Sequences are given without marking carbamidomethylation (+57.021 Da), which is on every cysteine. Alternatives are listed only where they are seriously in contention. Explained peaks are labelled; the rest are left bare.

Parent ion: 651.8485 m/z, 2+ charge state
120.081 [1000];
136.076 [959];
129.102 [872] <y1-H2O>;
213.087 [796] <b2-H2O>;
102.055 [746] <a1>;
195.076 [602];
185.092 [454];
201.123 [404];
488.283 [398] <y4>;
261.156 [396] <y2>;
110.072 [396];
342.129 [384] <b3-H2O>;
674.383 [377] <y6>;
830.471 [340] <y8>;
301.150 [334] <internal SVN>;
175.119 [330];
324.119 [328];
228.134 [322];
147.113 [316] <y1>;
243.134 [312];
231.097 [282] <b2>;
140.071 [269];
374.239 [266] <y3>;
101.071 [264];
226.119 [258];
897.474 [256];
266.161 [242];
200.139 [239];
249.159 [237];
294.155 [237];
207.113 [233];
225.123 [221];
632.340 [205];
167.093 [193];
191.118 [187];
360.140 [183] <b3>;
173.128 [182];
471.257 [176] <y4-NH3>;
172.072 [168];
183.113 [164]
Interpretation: ETELGVSVNLNK - confident
PTMs: none | Elemental formula: C55H95N15O21 | Monoisotopic mass: 1301.6827 Da | From protein: Vacuolar protein sorting-associated protein 74 (VPS74, Q06385) | Organism: Saccharomyces cerevisiae | Observed mass: 1301.682 Da

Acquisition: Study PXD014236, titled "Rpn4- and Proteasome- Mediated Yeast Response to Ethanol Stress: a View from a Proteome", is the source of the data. The specimen is from Saccharomyces cerevisiae. Conditions of this sample: medium: YPD. The proteins had been digested by trypsin. The mass spectrometer was Q Exactive HF.